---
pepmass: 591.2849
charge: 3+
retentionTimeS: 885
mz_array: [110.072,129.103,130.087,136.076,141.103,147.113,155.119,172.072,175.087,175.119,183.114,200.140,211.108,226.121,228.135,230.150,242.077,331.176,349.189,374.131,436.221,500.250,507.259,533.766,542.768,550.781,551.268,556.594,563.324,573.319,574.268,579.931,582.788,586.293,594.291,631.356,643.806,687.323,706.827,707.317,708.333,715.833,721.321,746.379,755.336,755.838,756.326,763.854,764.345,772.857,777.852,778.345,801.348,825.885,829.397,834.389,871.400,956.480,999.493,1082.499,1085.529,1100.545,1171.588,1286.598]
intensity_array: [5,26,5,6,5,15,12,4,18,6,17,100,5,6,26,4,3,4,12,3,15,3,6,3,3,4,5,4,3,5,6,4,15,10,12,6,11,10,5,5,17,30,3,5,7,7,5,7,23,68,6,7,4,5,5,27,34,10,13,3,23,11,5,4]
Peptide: NLNGSDATKYNSASW[Oxidation]K
ID confidence: fairly high
Lower-ranked matches: nothing close
Molecular formula: C75H114N22O28 | Matched intensity: 69% | Bonds covered: 15 of 15 | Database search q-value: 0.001 | Order not fixed by the main ion series: none
Peak identities:
y_1-H2O: 129.103
y_1-NH3: 130.087
immonium Y: 136.076
y_1: 147.113
internal NG: 172.072
a_2: 200.140
b_2-NH3: 211.108
b_2: 228.135
internal TK: 230.150
y_2-H2O: 331.176
y_2: 349.189
internal NGSD: 374.131
y_3: 436.221
y_8 2+: 500.250
y_4: 507.259
y_10 2+: 586.293
y_5: 594.291
y_11 2+: 643.806
y_12 2+: 687.323
y_13-H2O 2+: 706.827
y_13-NH3 2+: 707.317
y_6: 708.333
y_13 2+: 715.833
b_8-H2O: 755.336
b_8-NH3: 756.326
y_14-H2O 2+: 763.854
y_14-NH3 2+: 764.345
y_14 2+: 772.857
y_15 2+: 829.397
y_7: 871.400
y_8: 999.493
y_9: 1100.545
y_10: 1171.588
y_11: 1286.598

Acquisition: Species listed for the study: Nitratidesulfovibrio vulgaris str. Hildenborough and Methanococcus maripaludis S2. The sample: material: whole cells; medium: CCMA medium, anaerobic, 37 °C; time: stationary phase. The proteins were cleaved with trypsin. The instrument in this experiment was Orbitrap Exploris 480; ions were fragmented by HCD.